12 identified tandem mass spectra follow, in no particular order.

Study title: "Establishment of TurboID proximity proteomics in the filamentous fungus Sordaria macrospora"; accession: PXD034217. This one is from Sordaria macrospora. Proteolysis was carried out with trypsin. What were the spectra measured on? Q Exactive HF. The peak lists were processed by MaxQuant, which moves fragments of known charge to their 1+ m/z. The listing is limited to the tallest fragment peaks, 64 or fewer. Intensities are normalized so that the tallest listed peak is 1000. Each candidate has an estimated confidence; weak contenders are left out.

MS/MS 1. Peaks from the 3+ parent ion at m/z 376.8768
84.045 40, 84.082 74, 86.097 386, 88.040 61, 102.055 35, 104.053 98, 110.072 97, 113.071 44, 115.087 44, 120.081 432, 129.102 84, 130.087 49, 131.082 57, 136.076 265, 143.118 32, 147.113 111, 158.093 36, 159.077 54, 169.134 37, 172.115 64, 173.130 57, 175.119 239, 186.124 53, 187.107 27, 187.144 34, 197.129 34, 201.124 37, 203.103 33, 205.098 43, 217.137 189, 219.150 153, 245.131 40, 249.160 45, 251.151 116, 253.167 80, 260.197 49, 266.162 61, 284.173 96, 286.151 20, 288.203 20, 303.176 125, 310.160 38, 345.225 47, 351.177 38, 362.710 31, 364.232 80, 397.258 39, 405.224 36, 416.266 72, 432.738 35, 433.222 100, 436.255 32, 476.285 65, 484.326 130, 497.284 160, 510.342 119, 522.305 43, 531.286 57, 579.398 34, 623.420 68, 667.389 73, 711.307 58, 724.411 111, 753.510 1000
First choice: VFGTGGLGGVHK - highly likely
Modified residues: none
Monoisotopic mass: 1127.6087 Da
What each peak is:
mz,ion
84.08,imm. K-NH3
86.10,imm. L/I
110.07,imm. H
120.08,imm. F
129.10,y1-H2O
130.09,y1-NH3
147.11,y1
219.15,a2
266.16,y2-H2O
284.17,y2
351.18,int. GGVH
362.71,y8^2
432.74,y10-H2O^2
497.28,y5
667.39,y7
724.41,y8

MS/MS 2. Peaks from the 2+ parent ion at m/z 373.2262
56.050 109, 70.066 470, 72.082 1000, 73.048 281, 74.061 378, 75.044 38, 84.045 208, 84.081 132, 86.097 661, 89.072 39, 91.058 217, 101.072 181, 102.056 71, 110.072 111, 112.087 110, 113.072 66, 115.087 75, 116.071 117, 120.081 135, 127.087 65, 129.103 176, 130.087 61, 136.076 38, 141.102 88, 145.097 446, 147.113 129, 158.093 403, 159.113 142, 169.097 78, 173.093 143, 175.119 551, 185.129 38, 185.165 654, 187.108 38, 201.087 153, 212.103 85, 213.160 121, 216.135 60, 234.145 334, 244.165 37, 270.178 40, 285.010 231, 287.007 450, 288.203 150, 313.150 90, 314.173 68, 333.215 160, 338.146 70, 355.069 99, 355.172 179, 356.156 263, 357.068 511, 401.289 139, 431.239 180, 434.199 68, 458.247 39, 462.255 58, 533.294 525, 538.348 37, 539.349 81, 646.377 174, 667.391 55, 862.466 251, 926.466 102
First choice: VLAEVSK - almost certain
Modified residues: none
Monoisotopic mass: 744.4382 Da
What each peak is:
mz,ion
72.08,imm. V
84.05,imm. E-H2O
84.08,imm. K-NH3
86.10,imm. L/I
102.06,imm. E
129.10,y1-H2O
130.09,y1-NH3
147.11,y1
185.17,a2
213.16,b2
216.14,y2-H2O
234.15,y2
314.17,int. LAE
333.22,y3
462.26,y4
533.29,y5
646.38,y6

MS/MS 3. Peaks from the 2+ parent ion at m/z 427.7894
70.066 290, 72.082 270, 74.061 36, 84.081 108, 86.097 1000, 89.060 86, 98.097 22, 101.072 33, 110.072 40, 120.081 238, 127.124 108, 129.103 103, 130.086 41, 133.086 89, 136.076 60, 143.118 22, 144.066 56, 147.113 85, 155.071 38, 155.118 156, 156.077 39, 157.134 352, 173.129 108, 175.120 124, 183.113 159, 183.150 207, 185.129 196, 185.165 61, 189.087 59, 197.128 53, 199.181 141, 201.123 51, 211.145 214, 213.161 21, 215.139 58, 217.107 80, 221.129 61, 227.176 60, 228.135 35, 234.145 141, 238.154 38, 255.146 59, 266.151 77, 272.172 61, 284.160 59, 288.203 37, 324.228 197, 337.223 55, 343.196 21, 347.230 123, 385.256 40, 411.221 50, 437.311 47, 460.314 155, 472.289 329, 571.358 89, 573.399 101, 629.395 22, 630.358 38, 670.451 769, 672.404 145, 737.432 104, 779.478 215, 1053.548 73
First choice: LAPLIISK - almost certain
Modified residues: none
Monoisotopic mass: 853.5637 Da
What each peak is:
mz,ion
70.07,imm. P
84.08,imm. K-NH3
86.10,imm. L/I
129.10,y1-H2O
130.09,y1-NH3
147.11,y1
157.13,a2
173.13,int. IS-CO
183.11,int. IS-H2O
183.15,int. PL-CO
185.13,b2
199.18,int. LI-CO
201.12,int. IS
211.15,int. PL
227.18,int. LI
234.15,y2
324.23,int. PLI
347.23,y3
437.31,int. PLII
460.31,y4
573.40,y5
670.45,y6

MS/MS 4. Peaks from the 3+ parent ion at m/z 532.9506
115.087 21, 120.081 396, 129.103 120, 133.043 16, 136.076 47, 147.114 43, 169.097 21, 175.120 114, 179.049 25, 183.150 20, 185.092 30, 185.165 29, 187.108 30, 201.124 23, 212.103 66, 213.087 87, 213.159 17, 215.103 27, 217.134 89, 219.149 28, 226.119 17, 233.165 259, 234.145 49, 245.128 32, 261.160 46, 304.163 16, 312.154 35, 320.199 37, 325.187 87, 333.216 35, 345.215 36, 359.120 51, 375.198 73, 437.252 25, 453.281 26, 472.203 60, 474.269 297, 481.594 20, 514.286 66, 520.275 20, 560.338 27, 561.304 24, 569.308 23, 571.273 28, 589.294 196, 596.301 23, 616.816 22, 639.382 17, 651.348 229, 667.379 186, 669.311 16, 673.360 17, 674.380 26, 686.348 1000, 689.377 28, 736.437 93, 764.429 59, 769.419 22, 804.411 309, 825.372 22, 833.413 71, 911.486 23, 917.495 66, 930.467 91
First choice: VDKPNLPFPDVAER - almost certain
Modified residues: none
Monoisotopic mass: 1595.8308 Da
What each peak is:
mz,ion
120.08,imm. F
175.12,y1
185.09,int. PD-CO
187.11,a2
212.10,int. PN
213.09,int. PD
215.10,b2
217.13,int. PF-CO
245.13,int. PF
304.16,y2
312.15,int. PDV
325.19,b3-H2O
375.20,y3
453.28,int. KPNL
474.27,y4
569.31,int. PNLPF
589.29,y5
639.38,a6
667.38,b6
686.35,y6
736.44,a7
764.43,b7
833.41,y7
930.47,y8

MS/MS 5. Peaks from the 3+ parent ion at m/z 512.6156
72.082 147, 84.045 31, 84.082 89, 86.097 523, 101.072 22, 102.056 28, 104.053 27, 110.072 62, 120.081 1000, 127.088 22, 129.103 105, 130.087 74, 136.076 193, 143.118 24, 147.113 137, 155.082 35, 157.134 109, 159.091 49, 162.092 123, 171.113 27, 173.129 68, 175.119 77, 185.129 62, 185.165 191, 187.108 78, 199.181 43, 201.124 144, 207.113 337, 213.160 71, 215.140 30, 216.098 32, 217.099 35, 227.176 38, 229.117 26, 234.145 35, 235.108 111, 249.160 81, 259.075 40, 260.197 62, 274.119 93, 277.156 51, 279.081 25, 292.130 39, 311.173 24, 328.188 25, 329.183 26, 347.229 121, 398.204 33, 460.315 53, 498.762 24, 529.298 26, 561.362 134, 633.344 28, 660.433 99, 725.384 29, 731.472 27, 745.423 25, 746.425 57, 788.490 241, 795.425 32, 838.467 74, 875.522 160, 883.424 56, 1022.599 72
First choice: LVLVDLHDNQEIK - highly likely
Modified residues: none
Monoisotopic mass: 1534.8355 Da
What each peak is:
mz,ion
72.08,imm. V
84.05,imm. E-H2O
84.08,imm. K-NH3
86.10,imm. L/I
101.07,imm. Q
102.06,imm. E
110.07,imm. H
129.10,y1-H2O
130.09,y1-NH3
147.11,y1
185.17,a2
213.16,b2
260.20,y2
328.19,int. LVD
498.76,y8^2
883.42,y7

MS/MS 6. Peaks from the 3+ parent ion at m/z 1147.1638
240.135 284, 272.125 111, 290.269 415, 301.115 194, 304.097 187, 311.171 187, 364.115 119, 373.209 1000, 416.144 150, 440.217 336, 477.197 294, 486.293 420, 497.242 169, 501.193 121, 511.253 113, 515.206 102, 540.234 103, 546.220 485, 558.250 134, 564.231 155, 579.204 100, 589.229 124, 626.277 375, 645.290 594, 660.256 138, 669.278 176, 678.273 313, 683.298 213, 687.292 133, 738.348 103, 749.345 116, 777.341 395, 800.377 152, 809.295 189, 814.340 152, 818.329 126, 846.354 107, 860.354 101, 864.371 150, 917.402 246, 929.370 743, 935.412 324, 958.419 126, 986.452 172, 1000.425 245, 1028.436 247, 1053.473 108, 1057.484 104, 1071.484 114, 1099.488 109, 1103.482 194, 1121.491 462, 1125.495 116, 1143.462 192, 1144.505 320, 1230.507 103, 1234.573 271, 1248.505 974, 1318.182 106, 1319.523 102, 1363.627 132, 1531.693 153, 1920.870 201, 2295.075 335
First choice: VYDGQDVSAWIESVADNAEAAPAAAEGEGMDVDS - highly likely
Modified residues: none
Monoisotopic mass: 3438.4682 Da
What each peak is:
mz,ion
240.14,int. AAP
272.13,int. AEA
301.12,int. DGQ
304.10,int. GMD
311.17,int. AAPA
416.14,int. DGQD
440.22,int. PAAAE
546.22,b5-NH3
660.26,b6-H2O
678.27,b6
749.35,a7
777.34,b7
809.30,y8
864.37,b8
917.40,b9-H2O
935.41,b9
1103.48,b10-H2O
1121.49,b10
1234.57,b11
1248.51,y13
1363.63,b12
1531.69,b14-H2O
1920.87,b18

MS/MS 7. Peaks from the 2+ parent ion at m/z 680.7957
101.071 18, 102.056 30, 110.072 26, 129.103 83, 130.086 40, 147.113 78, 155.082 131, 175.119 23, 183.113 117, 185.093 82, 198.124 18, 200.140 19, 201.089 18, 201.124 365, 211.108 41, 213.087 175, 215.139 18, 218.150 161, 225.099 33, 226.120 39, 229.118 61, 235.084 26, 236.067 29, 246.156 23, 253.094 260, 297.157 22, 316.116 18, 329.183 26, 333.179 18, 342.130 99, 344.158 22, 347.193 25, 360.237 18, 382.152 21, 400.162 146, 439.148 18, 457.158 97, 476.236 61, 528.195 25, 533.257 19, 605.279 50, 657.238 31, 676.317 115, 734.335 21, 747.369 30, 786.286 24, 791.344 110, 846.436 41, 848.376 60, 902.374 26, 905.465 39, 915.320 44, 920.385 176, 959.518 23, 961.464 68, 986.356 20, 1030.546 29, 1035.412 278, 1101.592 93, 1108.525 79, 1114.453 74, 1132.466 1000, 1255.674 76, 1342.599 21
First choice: EVPDEDAEEEAK - highly likely
Modified residues: none
Monoisotopic mass: 1359.5678 Da
What each peak is:
mz,ion
102.06,a1
129.10,y1-H2O
130.09,y1-NH3
147.11,y1
185.09,int. PD-CO
200.14,y2-H2O
201.09,int. AE
201.12,a2
211.11,b2-H2O
213.09,int. PD
218.15,y2
229.12,b2
316.12,int. EDA
329.18,y3-H2O
342.13,int. PDE
347.19,y3
457.16,int. PDED
476.24,y4
528.20,int. PDEDA
605.28,y5
657.24,int. PDEDAE
676.32,y6
791.34,y7
902.37,y8-H2O
920.39,y8
1035.41,y9
1114.45,y10-H2O
1132.47,y10

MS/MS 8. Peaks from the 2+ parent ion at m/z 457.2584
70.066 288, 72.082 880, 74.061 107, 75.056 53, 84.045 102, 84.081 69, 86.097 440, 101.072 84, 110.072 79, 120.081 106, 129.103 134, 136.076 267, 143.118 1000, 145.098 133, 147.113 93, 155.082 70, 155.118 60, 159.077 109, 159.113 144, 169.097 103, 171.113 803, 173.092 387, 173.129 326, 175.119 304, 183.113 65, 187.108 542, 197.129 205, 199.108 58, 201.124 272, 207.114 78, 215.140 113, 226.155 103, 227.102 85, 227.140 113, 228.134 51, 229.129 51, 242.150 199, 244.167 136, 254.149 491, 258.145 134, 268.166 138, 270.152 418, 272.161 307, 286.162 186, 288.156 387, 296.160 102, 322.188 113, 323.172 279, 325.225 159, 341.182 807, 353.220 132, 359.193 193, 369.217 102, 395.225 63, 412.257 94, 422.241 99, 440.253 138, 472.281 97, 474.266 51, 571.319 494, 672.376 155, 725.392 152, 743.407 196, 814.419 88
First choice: GIATPALDR - almost certain
Modified residues: none
Monoisotopic mass: 912.5029 Da
What each peak is:
mz,ion
70.07,imm. P
74.06,imm. T
86.10,imm. L/I
143.12,a2
171.11,b2
175.12,y1
242.15,b3
286.16,y5^2
341.18,int. ATPA
412.26,a5
422.24,b5-H2O
440.25,b5
474.27,y4
571.32,y5
672.38,y6
725.39,y7-H2O
743.41,y7

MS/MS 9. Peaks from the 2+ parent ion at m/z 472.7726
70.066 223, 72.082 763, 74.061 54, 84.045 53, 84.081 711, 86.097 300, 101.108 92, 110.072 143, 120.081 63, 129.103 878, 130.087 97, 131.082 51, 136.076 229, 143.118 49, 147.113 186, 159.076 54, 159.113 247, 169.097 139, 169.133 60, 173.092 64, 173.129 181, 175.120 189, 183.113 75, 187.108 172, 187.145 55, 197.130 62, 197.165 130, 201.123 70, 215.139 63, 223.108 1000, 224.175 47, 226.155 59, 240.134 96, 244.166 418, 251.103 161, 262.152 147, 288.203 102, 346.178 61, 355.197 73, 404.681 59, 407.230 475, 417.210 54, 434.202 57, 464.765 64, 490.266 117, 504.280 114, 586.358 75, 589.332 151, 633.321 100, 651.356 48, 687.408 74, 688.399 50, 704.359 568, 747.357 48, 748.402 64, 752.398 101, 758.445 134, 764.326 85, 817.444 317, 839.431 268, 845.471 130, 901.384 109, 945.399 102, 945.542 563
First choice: VSATITQPK - almost certain
Modified residues: none
Monoisotopic mass: 943.5338 Da
What each peak is:
mz,ion
70.07,imm. P
72.08,imm. V
74.06,imm. T
84.05,imm. Q-NH3
84.08,imm. K-NH3
86.10,imm. L/I
101.11,imm. K
129.10,y1-H2O
130.09,y1-NH3
147.11,y1
159.11,a2
169.10,b2-H2O
187.11,b2
226.16,y2-H2O
240.13,b3-H2O
244.17,y2
355.20,y3-NH3
586.36,y5
687.41,y6
758.45,y7
845.47,y8

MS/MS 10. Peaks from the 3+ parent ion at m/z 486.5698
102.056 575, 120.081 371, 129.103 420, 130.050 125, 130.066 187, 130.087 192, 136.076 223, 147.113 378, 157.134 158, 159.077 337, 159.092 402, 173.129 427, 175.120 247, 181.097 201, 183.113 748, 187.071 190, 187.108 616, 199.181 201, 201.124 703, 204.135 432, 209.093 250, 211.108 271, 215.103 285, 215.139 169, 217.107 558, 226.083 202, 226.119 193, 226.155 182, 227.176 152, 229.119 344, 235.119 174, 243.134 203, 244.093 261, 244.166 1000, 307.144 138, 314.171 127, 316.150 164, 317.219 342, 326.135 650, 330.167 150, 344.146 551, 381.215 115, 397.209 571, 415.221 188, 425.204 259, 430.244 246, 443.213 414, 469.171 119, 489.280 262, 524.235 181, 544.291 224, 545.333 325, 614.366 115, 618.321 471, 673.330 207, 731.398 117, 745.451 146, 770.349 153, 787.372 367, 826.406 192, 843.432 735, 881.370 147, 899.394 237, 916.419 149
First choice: EVDVVENENWPK - almost certain
Modified residues: none
Monoisotopic mass: 1456.6834 Da
What each peak is:
mz,ion
102.06,a1
129.10,y1-H2O
130.09,y1-NH3
147.11,y1
159.09,imm. W
201.12,a2
211.11,b2-H2O
226.16,y2-H2O
229.12,b2
244.17,y2
314.17,int. VDV
316.15,a3
326.14,b3-H2O
344.15,b3
415.22,a4
425.20,b4-H2O
430.24,y3
443.21,b4
544.29,y4
673.33,y5
770.35,y6-NH3
787.37,y6
899.39,y7-NH3
916.42,y7

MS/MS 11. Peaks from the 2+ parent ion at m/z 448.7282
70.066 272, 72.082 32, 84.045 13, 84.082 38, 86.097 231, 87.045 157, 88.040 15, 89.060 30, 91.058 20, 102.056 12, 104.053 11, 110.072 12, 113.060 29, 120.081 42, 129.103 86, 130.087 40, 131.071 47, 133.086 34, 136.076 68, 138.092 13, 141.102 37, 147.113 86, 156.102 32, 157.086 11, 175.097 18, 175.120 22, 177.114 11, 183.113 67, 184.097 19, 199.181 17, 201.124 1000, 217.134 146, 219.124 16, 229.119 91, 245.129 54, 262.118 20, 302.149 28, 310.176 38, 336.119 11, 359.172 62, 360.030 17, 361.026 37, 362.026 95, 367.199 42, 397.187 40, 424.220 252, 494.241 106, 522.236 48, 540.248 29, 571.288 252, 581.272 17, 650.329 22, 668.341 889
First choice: DLPFGGYK - almost certain
Modified residues: none
Monoisotopic mass: 895.4440 Da
What each peak is:
mz,ion
70.07,imm. P
84.08,imm. K-NH3
86.10,imm. L/I
88.04,a1
120.08,imm. F
129.10,y1-H2O
130.09,y1-NH3
136.08,imm. Y
147.11,y1
201.12,a2
217.13,int. PF-CO
229.12,b2
245.13,int. PF
262.12,int. FGG
302.15,int. PFG
310.18,y2
359.17,int. PFGG
367.20,y3
424.22,y4
522.24,int. PFGGY
571.29,y5
668.34,y6

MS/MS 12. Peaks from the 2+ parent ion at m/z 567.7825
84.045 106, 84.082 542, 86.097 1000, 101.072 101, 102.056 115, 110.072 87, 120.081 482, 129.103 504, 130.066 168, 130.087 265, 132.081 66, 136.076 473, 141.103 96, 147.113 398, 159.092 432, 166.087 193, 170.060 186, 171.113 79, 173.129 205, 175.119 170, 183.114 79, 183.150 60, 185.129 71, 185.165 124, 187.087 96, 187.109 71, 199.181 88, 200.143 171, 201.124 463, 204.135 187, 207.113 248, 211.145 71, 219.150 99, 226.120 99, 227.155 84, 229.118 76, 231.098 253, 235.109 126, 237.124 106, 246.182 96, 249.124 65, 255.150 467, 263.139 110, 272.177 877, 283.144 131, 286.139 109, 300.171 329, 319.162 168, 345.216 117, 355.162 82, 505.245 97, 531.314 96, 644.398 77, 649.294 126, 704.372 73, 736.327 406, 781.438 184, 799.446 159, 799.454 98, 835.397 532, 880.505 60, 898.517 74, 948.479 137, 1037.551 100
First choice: WLVSGSWDGK - almost certain
Modified residues: none
Monoisotopic mass: 1133.5506 Da
What each peak is:
mz,ion
84.08,imm. K-NH3
86.10,imm. L/I
129.10,y1-H2O
130.09,y1-NH3
147.11,y1
159.09,imm. W
187.11,y2-NH3
204.14,y2
272.18,a2
300.17,b2
319.16,y3
505.25,y4
649.29,y6
736.33,y7
835.40,y8
948.48,y9